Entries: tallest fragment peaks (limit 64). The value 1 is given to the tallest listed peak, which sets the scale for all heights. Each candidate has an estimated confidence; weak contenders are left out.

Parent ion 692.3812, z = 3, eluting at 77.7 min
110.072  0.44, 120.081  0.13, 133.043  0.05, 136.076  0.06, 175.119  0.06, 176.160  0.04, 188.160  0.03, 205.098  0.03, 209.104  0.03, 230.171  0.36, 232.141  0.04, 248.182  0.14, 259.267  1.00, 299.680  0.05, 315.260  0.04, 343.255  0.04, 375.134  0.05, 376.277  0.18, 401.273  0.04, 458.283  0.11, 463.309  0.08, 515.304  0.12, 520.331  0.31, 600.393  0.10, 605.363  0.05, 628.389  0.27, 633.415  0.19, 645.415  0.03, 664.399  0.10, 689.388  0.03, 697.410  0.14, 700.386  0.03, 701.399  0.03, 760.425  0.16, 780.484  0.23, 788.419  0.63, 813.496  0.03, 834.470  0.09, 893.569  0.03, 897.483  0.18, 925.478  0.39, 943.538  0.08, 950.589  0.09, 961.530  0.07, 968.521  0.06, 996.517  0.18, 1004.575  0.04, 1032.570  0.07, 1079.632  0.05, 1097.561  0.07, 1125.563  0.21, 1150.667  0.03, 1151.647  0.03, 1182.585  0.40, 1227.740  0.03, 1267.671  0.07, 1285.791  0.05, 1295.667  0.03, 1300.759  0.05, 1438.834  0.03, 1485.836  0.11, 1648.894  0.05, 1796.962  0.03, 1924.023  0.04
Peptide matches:
1. (tmt)-IN(deam)GLC(cam)HAEGIFLGSK(tmt)	99%
Modifications: a TMT 6/10/11-plex tag on the N-terminus, deamidation on N2, carbamidomethylation on C5 and a TMT 6/10/11-plex tag on K15
Elemental formula: C87[13C]8H153N21[15N]2O26S
Theoretical neutral mass: 2074.1287 Da
Explained intensity: 65%
Cleavages seen: 14 of 14
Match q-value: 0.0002
Protein: Uncharacterized FAD-linked oxidoreductase YvdP (yvdP, O06997)
Taxon: Bacillus subtilis
Stretches of unproven order: none
Peak annotations: 788.419 b5, 110.072 immonium H, 1182.585 b9, 925.478 b6, 230.171 whole tag, 520.331 y3, 628.389 b4, 780.484 y5, 1125.563 b8, 633.415 y4, 897.483 a6, 376.277 y1, 996.517 b7, 760.425 a5, 120.081 immonium F, 515.304 b3, 458.283 b2, 600.393 a4, 950.589 y7, 463.309 y2, 1097.561 a8, 1267.671 a10, 968.521 a7, 1079.632 y8, 133.043 immonium C(cam), 343.255 b1, 315.260 a1, 209.104 HA internal, 1295.667 b10, 1150.667 y9, 893.569 y6

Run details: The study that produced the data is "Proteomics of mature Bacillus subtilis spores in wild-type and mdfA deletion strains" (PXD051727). The sample derives from Bacillus subtilis PY79. Recorded for this sample: strain: PY79; material: mature spores; extract: high pH reversed-phase peptide fraction; fraction: 5. The protease here was trypsin. The mass spectrometer was Orbitrap Fusion.